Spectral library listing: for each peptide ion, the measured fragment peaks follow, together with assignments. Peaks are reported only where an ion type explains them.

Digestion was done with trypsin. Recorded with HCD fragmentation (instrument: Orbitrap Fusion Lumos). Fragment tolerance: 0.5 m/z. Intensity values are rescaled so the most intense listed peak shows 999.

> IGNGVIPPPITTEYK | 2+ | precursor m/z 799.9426
1159.68 <117> (y10 iso1)
1158.70 <179> (y10)
1046.54 <466> (y9 iso1)
1045.57 <999> (y9)
1027.64 <52> (y9-H2O)
949.53 <75> (y8 iso1)
948.57 <201> (y8)
852.55 <30> (y7 iso1)
851.56 <72> (y7)
736.47 <52> (y6-H2O)
641.35 <46> (y5)
554.36 <25> (b6)
537.33 <49> (b6-NH3)
536.37 <30> (b6-H2O)
526.43 <46> (a6)
441.29 <106> (b5)
424.29 <171> (b5-NH3)
423.36 <45> (b5-H2O)
413.34 <107> (a5)
342.19 <42> (b4)
310.25 <44> (y2)
Probability correct: 0.99

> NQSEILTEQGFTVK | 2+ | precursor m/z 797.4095
1352.82 <501> (y12 iso1)
1351.80 <796> (y12)
1265.76 <154> (y11 iso1)
1264.75 <230> (y11)
1136.67 <385> (y10 iso1)
1135.74 <475> (y10)
1023.57 <431> (y9 iso1)
1022.60 <999> (y9)
1004.62 <126> (y9-H2O)
910.49 <384> (y8 iso1)
909.52 <658> (y8)
809.44 <127> (y7 iso1)
808.47 <346> (y7)
679.46 <219> (y6)
662.34 <145> (y6-NH3)
661.39 <97> (y6-H2O)
572.23 <125> (b5)
551.34 <289> (y5)
494.30 <115> (y4)
459.24 <243> (b4)
441.28 <334> (b4-H2O)
347.31 <211> (y3)
330.16 <203> (b3)
312.14 <185> (b3-H2O)
243.10 <663> (b2)
226.05 <420> (b2-NH3)
215.18 <115> (a2)
Probability correct: 0.99

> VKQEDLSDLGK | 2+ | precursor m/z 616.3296
1005.51 <438> (y9 iso1)
1004.55 <984> (y9)
988.51 <246> (y9-NH3 iso1)
987.54 <671> (y9-NH3)
986.53 <248> (y9-H2O)
915.52 <100> (b8)
877.48 <145> (y8 iso1)
876.49 <517> (y8)
858.45 <112> (y8-H2O)
748.48 <88> (y7 iso1)
747.46 <258> (y7)
632.44 <283> (y6)
566.96 <999> (y10²⁺)
519.31 <234> (y5)
501.29 <81> (y5-H2O)
432.31 <143> (y4)
356.31 <218> (b3)
317.26 <325> (y3)
260.17 <95> (y5²⁺)
228.20 <290> (b2)
204.13 <265> (y2)
Probability correct: 0.99